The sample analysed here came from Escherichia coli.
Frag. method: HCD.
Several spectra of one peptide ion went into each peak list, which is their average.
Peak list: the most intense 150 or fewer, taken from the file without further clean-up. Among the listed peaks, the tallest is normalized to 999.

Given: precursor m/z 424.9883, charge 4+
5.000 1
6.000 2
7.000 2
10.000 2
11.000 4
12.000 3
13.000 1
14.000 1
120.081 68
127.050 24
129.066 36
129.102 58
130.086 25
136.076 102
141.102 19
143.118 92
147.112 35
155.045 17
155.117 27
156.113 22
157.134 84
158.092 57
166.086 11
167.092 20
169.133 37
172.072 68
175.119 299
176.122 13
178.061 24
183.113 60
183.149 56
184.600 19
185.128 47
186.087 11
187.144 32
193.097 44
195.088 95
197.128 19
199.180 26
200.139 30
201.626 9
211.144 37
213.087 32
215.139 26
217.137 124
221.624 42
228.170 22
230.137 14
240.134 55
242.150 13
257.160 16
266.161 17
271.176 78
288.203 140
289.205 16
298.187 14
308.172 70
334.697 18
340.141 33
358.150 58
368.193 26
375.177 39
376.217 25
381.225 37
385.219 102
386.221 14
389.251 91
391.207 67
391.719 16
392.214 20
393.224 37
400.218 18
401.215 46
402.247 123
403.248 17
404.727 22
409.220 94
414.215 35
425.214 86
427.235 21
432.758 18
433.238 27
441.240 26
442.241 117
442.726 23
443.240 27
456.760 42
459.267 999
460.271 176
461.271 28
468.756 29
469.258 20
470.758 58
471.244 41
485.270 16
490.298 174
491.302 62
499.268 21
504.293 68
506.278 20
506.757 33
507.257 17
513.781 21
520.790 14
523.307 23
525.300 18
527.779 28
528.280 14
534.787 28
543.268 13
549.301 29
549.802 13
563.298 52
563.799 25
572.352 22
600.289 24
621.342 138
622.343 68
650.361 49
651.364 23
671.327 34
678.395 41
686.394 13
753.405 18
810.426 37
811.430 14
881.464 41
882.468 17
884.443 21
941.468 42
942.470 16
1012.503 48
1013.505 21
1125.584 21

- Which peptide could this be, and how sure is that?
  GYHKPIMLAGGIGNIR
Estimated probability: 0.99
Not ruled out: -

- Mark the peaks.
  y1 = 175.12, y2 = 288.20, y3 = 402.25, y3(2+) = 201.63, y4 = 459.27, y4(2+) = 230.14, y5 = 572.35, y7 = 686.39, b3 = 358.15, b7(2+) = 414.22, b8(2+) = 470.76, b9(2+) = 506.28, b10(2+) = 534.79, b11 = 1125.58, b11(2+) = 563.30, y1-17 = 158.09, y2-17 = 271.18, y3-17 = 385.22, y4-17 = 442.24, y4-17(2+) = 221.62, b3-18 = 340.14, b15-17(2+) = 753.41, a2 = 193.10, AG internal = 129.07, LA-28 internal = 157.13, GN internal = 172.07, PI-28 internal = 183.15, LA internal = 185.13, AGG internal = 186.09, PI internal = 211.14, LAG internal = 242.15, HK internal = 266.16, imm. Y = 136.08, y1 iso1 = 176.12, y2 iso1 = 289.21, y3-17 iso1 = 386.22, y3 iso1 = 403.25, y4-17 iso1 = 443.24, y4 iso1 = 460.27, y4 iso2 = 461.27, b11(2+) iso1 = 563.80